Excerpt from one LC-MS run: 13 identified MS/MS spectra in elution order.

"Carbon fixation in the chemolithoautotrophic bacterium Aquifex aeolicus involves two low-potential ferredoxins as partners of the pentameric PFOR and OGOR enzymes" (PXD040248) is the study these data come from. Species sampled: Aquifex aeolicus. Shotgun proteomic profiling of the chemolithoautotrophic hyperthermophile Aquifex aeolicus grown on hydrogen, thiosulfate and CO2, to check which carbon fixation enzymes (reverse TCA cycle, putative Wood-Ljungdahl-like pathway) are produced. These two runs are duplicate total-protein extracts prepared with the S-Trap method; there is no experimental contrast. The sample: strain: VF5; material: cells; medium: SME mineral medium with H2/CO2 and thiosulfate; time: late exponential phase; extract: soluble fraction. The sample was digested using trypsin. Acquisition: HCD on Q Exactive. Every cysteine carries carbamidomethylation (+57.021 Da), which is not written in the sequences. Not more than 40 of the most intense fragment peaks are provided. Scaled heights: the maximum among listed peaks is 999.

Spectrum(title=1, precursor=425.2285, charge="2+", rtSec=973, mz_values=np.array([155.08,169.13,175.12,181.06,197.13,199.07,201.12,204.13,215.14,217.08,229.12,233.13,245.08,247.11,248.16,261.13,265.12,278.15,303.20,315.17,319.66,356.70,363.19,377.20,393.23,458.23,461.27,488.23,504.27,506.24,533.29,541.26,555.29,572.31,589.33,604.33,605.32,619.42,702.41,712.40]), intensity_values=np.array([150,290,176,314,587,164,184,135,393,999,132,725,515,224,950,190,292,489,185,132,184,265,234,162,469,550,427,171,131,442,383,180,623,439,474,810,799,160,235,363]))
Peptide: M(ox)LQGTGVK [confident]
Stretches of unproven order: G4-T5, G6-K8
Identified fragments:
mz,ion
233.13,a2
197.13,b2-CH4SO
589.33,y6
393.23,p-CH4SO^2
572.31,y6-NH3
461.27,y5
702.41,y7
261.13,b2
303.20,y3

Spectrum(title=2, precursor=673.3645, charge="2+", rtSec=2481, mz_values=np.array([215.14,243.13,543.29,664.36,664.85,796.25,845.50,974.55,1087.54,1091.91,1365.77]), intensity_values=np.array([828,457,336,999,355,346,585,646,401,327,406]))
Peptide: ELEETKEQVIK [fairly confident]
Stretches of unproven order: E1-L2, T5-K11
Identified fragments:
mz,ion
664.36,p-H2O^2
215.14,a2
974.55,y8
845.50,y7
243.13,b2
664.85,p-NH3^2
543.29,y9-H2O^2

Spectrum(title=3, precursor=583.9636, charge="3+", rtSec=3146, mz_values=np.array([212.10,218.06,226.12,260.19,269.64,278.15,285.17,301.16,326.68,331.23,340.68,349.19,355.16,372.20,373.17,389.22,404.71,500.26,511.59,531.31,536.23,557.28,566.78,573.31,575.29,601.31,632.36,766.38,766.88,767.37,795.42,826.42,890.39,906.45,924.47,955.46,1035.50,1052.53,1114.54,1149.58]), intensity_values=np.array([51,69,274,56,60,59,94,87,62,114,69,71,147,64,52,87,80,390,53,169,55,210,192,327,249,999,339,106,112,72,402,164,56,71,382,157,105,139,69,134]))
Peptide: RQSQTPQEYTAEAIK [confident]
Stretches of unproven order: R1-Q2, A11-E12, I14-K15
Identified fragments:
mz,ion
601.31,b5
795.42,y7
500.26,b4
924.47,y8
632.36,y6
573.31,a5
226.12,int PQ
575.29,y10^2
566.78,y10-NH3^2
531.31,y5
826.42,b7
955.46,b8
355.16,int PQE
1052.53,y9
1149.58,y10
331.23,y3
1035.50,y9-NH3
285.17,b2
301.16,b5^2
404.71,b7-H2O^2
906.45,y8-H2O
340.68,b6-H2O^2
372.20,b3
260.19,y2

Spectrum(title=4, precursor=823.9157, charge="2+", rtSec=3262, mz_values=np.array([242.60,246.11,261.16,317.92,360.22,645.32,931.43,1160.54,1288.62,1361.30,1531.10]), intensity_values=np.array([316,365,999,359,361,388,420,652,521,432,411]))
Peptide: TGSLKDEEANELVNK [fairly confident]
Stretches of unproven order: T1-S3, D6-A9, N10-L12, N14-K15
Identified fragments:
mz,ion
261.16,y2
1160.54,y10
1288.62,y11
931.43,b9
246.11,b3
360.22,y3

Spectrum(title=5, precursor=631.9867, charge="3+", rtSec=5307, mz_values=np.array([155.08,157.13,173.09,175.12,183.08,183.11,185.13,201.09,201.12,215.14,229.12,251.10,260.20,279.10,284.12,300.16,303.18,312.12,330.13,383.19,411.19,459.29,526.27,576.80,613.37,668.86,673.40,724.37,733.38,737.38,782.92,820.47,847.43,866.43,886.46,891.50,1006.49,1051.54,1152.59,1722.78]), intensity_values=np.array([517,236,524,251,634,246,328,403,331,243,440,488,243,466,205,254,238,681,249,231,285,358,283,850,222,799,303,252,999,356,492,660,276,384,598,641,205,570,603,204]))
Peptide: EAEVEAITGKEYDQALK [confident]
Stretches of unproven order: E1-A2, A6-I7, G9-K10, Y12-D13, Q14-A15, L16-K17
Identified fragments:
mz,ion
733.38,y13^2
576.80,y10^2
668.86,y12^2
312.12,b3-H2O
183.08,b2-H2O
1152.59,y10
1051.54,y9
173.09,a2
782.92,y14^2
251.10,int YD-CO
279.10,int YD
229.12,int EV
201.09,b2
866.43,y7
459.29,y4
737.38,y6
201.12,int EV-CO
185.13,int AI
411.19,b4-H2O
526.27,y9^2
847.43,y15^2
300.16,int AEV
724.37,y13-H2O^2
330.13,b3
215.14,int IT
260.20,y2
157.13,int AI-CO

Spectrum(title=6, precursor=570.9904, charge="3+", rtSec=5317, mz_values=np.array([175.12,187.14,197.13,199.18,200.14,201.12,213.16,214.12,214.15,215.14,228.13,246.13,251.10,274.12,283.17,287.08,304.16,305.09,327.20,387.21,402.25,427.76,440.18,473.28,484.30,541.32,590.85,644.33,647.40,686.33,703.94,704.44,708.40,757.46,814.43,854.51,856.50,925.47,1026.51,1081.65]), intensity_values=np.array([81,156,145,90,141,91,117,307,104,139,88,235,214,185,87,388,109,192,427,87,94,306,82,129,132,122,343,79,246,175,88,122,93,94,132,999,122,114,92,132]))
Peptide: GSCLIVNLPGKPQSIK [fairly confident]
Stretches of unproven order: G1-C3, G10-K16
Identified fragments:
mz,ion
854.51,y8
327.20,int IVN
287.08,b3-H2O
590.85,y11^2
214.12,int VN
427.76,y8^2
647.40,y12^2
246.13,int CL-CO
305.09,b3
274.12,int CL
200.14,int NL-CO
484.30,y9^2
541.32,y10^2
213.16,int IV
757.46,y7
201.12,int SI
703.94,y13^2
228.13,int NL
283.17,int PGK
387.21,int CLI

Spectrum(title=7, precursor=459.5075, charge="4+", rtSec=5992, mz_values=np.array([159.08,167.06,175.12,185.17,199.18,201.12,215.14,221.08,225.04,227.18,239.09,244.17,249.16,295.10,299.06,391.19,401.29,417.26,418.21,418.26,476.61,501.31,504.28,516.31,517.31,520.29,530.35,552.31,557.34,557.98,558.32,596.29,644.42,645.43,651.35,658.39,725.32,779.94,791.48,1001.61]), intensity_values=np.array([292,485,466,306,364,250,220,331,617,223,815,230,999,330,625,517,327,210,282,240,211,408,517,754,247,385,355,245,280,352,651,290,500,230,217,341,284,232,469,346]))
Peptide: YLNEGKEPLFKDIIR [confident]
Stretches of unproven order: G5-E7, P8-L9
Identified fragments:
mz,ion
249.16,a2
516.31,y4
558.32,y14^3 isotope
391.19,b3
504.28,int LFKD
644.42,y5
791.48,y6
175.12,y1
501.31,y8^2
520.29,y13^3
199.18,int II-CO
557.98,y14^3
1001.61,y8
658.39,y11^2
401.29,y3
779.94,y13^2
227.18,int II
651.35,b11-H2O^2

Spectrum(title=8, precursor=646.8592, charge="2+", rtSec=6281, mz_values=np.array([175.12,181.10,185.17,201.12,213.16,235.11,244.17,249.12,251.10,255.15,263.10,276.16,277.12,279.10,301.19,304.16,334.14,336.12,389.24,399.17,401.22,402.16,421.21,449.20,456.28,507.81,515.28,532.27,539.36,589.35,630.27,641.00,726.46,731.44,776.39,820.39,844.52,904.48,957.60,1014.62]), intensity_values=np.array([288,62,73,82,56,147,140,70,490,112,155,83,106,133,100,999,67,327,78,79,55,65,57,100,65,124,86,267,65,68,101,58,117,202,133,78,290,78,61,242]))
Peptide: DYGLIDKVIEK [confident]
Stretches of unproven order: D6-V8, E10-K11
Identified fragments:
mz,ion
251.10,a2
336.12,b3
844.52,y7
1014.62,y9
731.44,y6
279.10,b2
507.81,y9^2
449.20,b4
276.16,y2
389.24,y3
904.48,b8
589.35,y10^2
456.28,int IDKV
957.60,y8
421.21,a4

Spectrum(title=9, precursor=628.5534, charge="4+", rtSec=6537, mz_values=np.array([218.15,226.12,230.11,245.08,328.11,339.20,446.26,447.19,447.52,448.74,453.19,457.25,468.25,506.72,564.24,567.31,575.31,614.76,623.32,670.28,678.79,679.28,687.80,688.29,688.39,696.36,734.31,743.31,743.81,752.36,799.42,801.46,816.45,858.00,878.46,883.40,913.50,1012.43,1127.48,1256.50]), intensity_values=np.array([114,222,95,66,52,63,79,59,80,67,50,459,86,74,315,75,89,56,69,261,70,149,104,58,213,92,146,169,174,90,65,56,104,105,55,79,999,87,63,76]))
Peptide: HKDLEEMEDETQLPQLEVEAK [confident]
Stretches of unproven order: H1-E5, V18-E19, A20-K21
Identified fragments:
mz,ion
913.50,y8
457.25,y8^2
564.24,b9^2
670.28,b11-H2O^2
226.12,int PQ
688.39,y6
743.81,b12^2 isotope
743.31,b12^2
679.28,b11^2
734.31,b12-H2O^2
218.15,y2
816.45,y7
230.11,int TQ
696.36,int PQLEVE
752.36,b6
575.31,y5
1012.43,b8
468.25,int PQLE
883.40,b7
446.26,y4
1256.50,b10
567.31,int PQLEV
506.72,b8^2
623.32,b5
448.74,y8-NH3^2
245.08,int ED
799.42,y7-NH3
339.20,int QLP
1127.48,b9
453.19,b11^3

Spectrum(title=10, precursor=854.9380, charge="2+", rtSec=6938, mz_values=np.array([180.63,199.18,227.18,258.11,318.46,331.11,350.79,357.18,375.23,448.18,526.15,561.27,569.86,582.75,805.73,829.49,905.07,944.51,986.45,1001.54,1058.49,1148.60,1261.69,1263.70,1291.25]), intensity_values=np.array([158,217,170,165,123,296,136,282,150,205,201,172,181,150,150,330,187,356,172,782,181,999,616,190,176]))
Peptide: STCVLFGDGAGAVVVTR [fairly confident]
Stretches of unproven order: S1-V4, G9-V14, V15-R17
Identified fragments:
mz,ion
1148.60,y12
1001.54,y11
1261.69,y13
944.51,y10
829.49,y9
331.11,b3-H2O
448.18,b4
561.27,b5
375.23,y3

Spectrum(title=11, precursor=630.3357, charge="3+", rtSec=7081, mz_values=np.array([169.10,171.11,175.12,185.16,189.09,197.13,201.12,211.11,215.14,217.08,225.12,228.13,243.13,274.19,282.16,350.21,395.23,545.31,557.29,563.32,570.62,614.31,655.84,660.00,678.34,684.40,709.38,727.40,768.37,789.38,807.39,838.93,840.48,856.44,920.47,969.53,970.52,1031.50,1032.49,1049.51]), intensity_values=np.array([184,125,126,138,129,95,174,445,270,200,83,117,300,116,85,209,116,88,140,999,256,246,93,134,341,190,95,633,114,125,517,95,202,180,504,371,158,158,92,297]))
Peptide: LGKEEGILELEDPATFK [confident]
Stretches of unproven order: L1-G2, K3-E5, P13-A14, T15-K17
Identified fragments:
mz,ion
563.32,y5
727.40,b7
807.39,y7
920.47,y8
969.53,b9
678.34,y6
243.13,int LE
1049.51,y9
215.14,int LE-CO
614.31,b6
840.48,b8
169.10,int PA
1031.50,y9-H2O
557.29,b5
789.38,y7-H2O
171.11,b2
395.23,y3
709.38,b7-H2O
1032.49,y9-NH3
545.31,y5-H2O
282.16,y5^2
225.12,y4-NH3^2

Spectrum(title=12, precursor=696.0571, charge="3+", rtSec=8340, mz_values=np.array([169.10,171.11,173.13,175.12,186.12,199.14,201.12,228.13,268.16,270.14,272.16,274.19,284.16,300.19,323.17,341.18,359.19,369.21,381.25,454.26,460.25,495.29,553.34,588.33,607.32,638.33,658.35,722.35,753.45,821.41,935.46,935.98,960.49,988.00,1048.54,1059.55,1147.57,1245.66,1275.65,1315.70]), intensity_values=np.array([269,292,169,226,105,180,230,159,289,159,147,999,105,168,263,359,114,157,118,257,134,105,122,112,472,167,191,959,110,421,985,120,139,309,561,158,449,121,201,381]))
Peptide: GITSIVVTPAVINVDFADVR [confident]
Stretches of unproven order: G1-I2, I5-T8, P9-V11, A17-D18
Identified fragments:
mz,ion
274.19,y2
935.46,y8
722.35,y6
1048.54,y9
607.32,y5
821.41,y7
1315.70,y12
341.18,b4-H2O
171.11,b2
268.16,int PAV
169.10,int PA
454.26,b5-H2O
201.12,int SI
175.12,y1
658.35,y12^2
199.14,int VV
173.13,int SI-CO
300.19,int SIV
228.13,int IN
270.14,int TPA
369.21,int VTPA
272.16,b3
460.25,y4
553.34,b6-H2O
381.25,int PAVI
359.19,b4
753.45,b8-H2O
495.29,int PAVIN

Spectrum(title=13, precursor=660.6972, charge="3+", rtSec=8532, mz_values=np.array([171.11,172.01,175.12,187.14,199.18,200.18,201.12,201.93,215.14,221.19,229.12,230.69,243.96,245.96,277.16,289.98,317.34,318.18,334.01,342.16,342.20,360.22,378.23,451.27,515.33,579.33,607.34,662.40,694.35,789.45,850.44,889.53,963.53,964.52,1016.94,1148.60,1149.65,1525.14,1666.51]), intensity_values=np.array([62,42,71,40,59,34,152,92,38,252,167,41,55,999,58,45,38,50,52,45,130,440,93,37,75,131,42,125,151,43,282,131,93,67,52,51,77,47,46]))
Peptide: DLILYTIGQIGVDGALYR [confident]
Stretches of unproven order: D1-L2, L4-I7, G8-Q9, G11-V12, G14-A15, L16-Y17
Identified fragments:
mz,ion
850.44,y8
229.12,b2
201.12,a2
694.35,y6
579.33,y5
342.20,b3
963.53,y9
175.12,y1
1148.60,y11
451.27,y3